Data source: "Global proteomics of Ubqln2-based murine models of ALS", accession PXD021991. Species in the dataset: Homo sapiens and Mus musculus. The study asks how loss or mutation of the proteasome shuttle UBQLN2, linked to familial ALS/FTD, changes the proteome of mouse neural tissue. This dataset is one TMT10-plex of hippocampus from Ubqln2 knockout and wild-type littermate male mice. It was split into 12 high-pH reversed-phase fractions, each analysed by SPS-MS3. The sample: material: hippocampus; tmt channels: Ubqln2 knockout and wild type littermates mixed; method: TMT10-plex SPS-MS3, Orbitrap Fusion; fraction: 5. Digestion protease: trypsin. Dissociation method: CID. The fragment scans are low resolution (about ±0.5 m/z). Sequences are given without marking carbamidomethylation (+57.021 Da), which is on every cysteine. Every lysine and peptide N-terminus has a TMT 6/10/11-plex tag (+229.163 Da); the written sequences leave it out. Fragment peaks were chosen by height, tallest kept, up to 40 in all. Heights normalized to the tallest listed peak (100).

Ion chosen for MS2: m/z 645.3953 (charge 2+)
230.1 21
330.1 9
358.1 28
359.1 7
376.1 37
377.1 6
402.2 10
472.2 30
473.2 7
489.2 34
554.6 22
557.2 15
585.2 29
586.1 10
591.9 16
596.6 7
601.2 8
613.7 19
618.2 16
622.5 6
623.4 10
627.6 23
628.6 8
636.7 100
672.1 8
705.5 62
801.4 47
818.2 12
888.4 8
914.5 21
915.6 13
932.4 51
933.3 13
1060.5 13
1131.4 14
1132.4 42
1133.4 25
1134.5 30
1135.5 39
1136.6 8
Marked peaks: 330.1 = a1; 358.1 = b1; 376.1 = y1; 377.1 = y1 M+1; 472.2 = b2; 473.2 = b2 M+1; 489.2 = y2; 557.2 = a3; 585.2 = b3; 586.1 = b3 M+1; 601.2 = y3-17; 618.2 = y3; 636.7 = prec-18^2; 672.1 = b4; 705.5 = y4; 801.4 = b5; 914.5 = b6 or y6-18; 932.4 = y6; 933.3 = y6 M+1
Possible sequences:
- QNISEIK [0.75]
- QNISELK [0.25]
I/L variants: identical fragment masses.